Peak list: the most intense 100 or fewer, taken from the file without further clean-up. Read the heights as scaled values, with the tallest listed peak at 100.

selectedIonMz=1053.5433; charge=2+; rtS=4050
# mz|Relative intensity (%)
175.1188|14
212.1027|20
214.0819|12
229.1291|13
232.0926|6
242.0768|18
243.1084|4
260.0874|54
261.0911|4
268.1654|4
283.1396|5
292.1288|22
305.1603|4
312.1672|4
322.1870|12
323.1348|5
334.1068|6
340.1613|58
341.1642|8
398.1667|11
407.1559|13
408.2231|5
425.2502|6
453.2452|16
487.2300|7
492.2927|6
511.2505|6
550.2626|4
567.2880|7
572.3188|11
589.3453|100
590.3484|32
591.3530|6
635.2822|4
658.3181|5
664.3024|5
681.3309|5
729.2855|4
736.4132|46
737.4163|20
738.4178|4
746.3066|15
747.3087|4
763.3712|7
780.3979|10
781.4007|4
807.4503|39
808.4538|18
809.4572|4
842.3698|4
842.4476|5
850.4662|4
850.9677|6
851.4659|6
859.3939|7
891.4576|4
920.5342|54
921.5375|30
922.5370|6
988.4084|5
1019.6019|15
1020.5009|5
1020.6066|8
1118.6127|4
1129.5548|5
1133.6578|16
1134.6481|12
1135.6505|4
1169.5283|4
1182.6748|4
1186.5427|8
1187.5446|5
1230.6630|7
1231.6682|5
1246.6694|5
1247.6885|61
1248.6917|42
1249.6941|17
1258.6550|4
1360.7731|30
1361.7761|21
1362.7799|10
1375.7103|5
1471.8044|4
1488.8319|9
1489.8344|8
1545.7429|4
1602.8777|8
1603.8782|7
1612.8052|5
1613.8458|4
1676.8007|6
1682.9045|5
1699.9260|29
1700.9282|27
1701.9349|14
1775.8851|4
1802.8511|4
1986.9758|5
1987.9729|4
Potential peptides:
#1 (+57.02)-SDFPNQINNVLAFPGIFR [toss-up]
#2 SD(+57.02)FPNQINNVLAFPGIFR [long shot]
Fragment matches, assuming the first: 175.1188 is y1; 212.1027 is int. PN; 232.0926 is a2; 242.0768 is b2-H2O; 243.1084 is int. NQ; 260.0874 is b2; 261.0911 is b2 M+1; 268.1654 is int. PGI; 305.1603 is y2-NH3; 322.1870 is y2; 340.1613 is int. PNQ; 341.1642 is int. PNQ M+1; 407.1559 is b3; 453.2452 is int. PNQI; 487.2300 is int. FPNQ; 492.2927 is y4; 567.2880 is int. PNQIN; 572.3188 is y5-NH3; 589.3453 is y5; 590.3484 is y5 M+1; 591.3530 is y5 M+2; 681.3309 is int. PNQINN; 729.2855 is b6-NH3; 736.4132 is y6; 737.4163 is y6 M+1; 738.4178 is y6 M+2; 746.3066 is b6; 747.3087 is b6 M+1; 807.4503 is y7; 808.4538 is y7 M+1; 809.4572 is y7 M+2; 842.3698 is b7-NH3; 850.4662 is y15^2; 850.9677 is y15^2 M+1; 851.4659 is y15^2 M+2; 859.3939 is b7; 920.5342 is y8; 921.5375 is y8 M+1; 922.5370 is y8 M+2; 1019.6019 is y9; 1020.6066 is y9 M+1; 1169.5283 is b10-NH3; 1186.5427 is b10; 1187.5446 is b10 M+1; 1230.6630 is y11-NH3; 1231.6682 is y11-NH3 M+1; 1247.6885 is y11; 1248.6917 is y11 M+1; 1249.6941 is y11 M+2; 1360.7731 is y12; 1361.7761 is y12 M+1; 1362.7799 is y12 M+2; 1471.8044 is y13-NH3; 1488.8319 is y13; 1489.8344 is y13 M+1; 1602.8777 is y14; 1603.8782 is y14 M+1; 1682.9045 is y15-NH3; 1699.9260 is y15; 1700.9282 is y15 M+1; 1701.9349 is y15 M+2

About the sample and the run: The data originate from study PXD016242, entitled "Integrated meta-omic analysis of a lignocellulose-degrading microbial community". Sample details: organism: SEM1b microbial consortium (Ruminiclostridium thermocellum, Coprothermobacter proteolyticus, Methanothermobacter thermautotrophicus and others); material: cells from culture; medium: spruce cellulose medium; time: 23 h. Digested with trypsin. Fragmentation by HCD; spectra measured on Q Exactive.